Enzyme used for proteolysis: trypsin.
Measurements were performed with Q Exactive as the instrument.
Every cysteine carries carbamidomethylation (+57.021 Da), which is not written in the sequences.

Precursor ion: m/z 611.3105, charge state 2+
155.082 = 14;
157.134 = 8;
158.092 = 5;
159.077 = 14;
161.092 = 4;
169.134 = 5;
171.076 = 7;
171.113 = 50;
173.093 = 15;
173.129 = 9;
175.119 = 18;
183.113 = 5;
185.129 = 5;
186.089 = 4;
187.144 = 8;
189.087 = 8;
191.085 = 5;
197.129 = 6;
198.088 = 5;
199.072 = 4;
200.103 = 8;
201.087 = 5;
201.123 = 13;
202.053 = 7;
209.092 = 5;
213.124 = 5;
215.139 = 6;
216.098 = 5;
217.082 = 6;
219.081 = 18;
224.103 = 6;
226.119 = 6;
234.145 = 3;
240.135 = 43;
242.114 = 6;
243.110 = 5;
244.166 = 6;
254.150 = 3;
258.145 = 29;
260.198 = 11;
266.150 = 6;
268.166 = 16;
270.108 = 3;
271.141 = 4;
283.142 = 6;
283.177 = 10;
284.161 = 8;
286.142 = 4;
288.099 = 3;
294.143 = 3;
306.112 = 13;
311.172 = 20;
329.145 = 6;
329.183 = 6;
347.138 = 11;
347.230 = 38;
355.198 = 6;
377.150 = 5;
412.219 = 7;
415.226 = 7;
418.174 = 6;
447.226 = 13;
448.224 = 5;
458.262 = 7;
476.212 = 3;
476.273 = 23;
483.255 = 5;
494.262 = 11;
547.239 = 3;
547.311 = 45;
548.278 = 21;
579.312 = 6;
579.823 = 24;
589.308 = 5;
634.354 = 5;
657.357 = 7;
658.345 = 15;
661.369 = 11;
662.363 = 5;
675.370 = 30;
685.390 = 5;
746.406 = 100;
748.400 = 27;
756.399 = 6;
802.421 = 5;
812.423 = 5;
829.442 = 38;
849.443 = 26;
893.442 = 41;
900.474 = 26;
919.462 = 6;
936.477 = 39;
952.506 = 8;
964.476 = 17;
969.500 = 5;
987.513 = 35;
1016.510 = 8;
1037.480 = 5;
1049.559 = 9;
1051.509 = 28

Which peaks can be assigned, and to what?
746.41 is y7, 171.11 is b2, 547.31 is y5, 240.14 is b3-H2O, 893.44 is y8, 829.44 is y8-CH4SO, 347.23 is y3, 987.51 is y10-CH4SO, 675.37 is y6, 258.15 is b3, 1051.51 is y10, 476.27 is y4, 311.17 is b4-H2O, 219.08 is int AM[Oxidation], 964.48 is y9, 173.09 is int AE-CO, 658.35 is y6-NH3, 159.08 is int SA, 306.11 is int SAM[Oxidation], 201.12 is int LS, 447.23 is y8++, 260.20 is y2, 347.14 is int M[Oxidation]AQ, 173.13 is int LS-CO, 200.10 is int AQ, 189.09 is int ES-CO, 415.23 is y8-CH4SO++, 458.26 is y4-H2O, 657.36 is y6-H2O, 412.22 is b5-CH4SO, 579.31 is precursor-CH4SO++, 329.18 is b4, 329.15 is int QAE, 217.08 is int ES, 418.17 is int AM[Oxidation]AQ, 201.09 is int AE, 183.11 is int LS-H2O, 191.09 is int AM[Oxidation]-CO, 377.15 is int SAM[Oxidation]A, 483.26 is b6-CH4SO, 271.14 is int AQA, 199.07 is int ES-H2O

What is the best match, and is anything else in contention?
#1 GLSAM[Oxidation]AQAESLK (0.99)

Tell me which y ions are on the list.
y2, y3, y4, y5, y6, y7, y8, y9 and y10.